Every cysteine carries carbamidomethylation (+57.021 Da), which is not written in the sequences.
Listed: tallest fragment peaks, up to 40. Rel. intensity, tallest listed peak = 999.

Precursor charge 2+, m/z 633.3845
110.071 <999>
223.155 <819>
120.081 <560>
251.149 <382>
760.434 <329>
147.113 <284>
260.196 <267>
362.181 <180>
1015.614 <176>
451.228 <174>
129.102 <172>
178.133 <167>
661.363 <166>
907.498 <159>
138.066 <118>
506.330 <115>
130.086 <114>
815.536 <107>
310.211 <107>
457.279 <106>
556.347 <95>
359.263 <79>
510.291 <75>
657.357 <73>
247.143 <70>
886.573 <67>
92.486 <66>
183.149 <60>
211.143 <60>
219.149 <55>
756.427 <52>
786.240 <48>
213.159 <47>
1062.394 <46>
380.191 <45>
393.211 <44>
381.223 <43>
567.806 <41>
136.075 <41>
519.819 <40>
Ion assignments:
m/z 147.113: y_1 +K
m/z 260.196: y_2 +I
m/z 359.263: y_3 +V
m/z 506.330: y_4 +F
m/z 815.536: y_7 +PLV
m/z 886.573: y_8 +A
m/z 1015.614: y_9 +E
m/z 251.149: b_2 +HI
m/z 380.191: b_3 +E
m/z 451.228: b_4 +A
m/z 661.363: b_6 +PL
m/z 760.434: b_7 +V
m/z 907.498: b_8 +F
m/z 129.102: y_1-18
m/z 130.086: y_1-17
m/z 362.181: b_3-18
m/z 223.155: a_2
m/z 183.149: int(PL-28)
m/z 211.143: int(PL)
m/z 213.159: int(LV)
m/z 219.149: int(VF-28)
m/z 247.143: int(VF)
m/z 310.211: int(PLV)
m/z 457.279: int(PLVF)
m/z 556.347: int(PLVFV)
m/z 110.071: imm. H
m/z 120.081: imm. F
Possible identities: {"HIEAPLVFVIK": "99%"}
PTMs: none
Chemical formula: C62H100N14O14
Calculated mass: 1264.7543 Da
Intensity explained: 87%
Protein: Thiol methyltransferase 1A (TMT1A, A0A671XVH7)
Position in protein: 223-233
Taxon: Sparus aurata

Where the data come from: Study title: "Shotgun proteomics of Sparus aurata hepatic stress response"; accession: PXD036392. Species of origin: Sparus aurata. Conditions of this sample: material: liver; trial: overcrowding; time: 54 days. Protein cleavage by trypsin. Spectra from Q Exactive.